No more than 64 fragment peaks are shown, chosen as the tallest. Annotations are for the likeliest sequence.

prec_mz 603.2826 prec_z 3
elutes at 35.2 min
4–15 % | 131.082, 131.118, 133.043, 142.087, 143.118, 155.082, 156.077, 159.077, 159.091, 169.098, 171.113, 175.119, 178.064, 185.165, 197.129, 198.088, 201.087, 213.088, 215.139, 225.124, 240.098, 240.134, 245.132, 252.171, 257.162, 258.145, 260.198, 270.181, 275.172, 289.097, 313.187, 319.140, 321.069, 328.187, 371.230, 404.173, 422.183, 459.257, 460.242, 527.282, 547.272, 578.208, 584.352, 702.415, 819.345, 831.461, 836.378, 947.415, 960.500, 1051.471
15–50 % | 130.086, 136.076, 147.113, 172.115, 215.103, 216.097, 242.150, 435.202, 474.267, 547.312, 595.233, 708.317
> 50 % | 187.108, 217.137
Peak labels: y1 +K (147.113) | y2 +Q (275.172) | y3 +C(+57.02) (435.202) | y4 +C(+57.02) (595.233) | y5 +L (708.317) | y6 +Q (836.378) | y8 +SQ (1051.471) | b2 +DV (215.103) | b3 +L (328.187) | b5 +QA (527.282) | y1-17 (130.086) | y2-18 (257.162) | y2-17 (258.145) | y4-17 (578.208) | y6-17 (819.345) | y7-17 (947.415) | a2 (187.108) | int. LQA (313.187) | immonium C(cam) (133.043)
Best hit: DVLQAETSQQLC(+57.02)C(+57.02)QK
Est. probability: 0.99
Explained intensity: 40%; Bonds covered: 10 of 14; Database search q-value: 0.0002; Species: Equus caballus

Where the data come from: Sample from Equus caballus. The study profiles the equine synovial fluid proteome to find protein markers that separate septic from non-septic joint disease, and osteoarthritis from osteochondrosis. Synovial fluid from clinically diagnosed horses and from healthy abattoir joints was compared by label-free quantitative proteomics. The runs here cover the healthy, osteoarthritis and osteochondrosis groups. The sample: material: synovial fluid; health: healthy; collection: post mortem, abattoir; extract: ProteoMiner low-abundance protein enrichment, on-bead tryptic digest. The proteins underwent trypsin digestion. For these measurements the instrument was Q Exactive.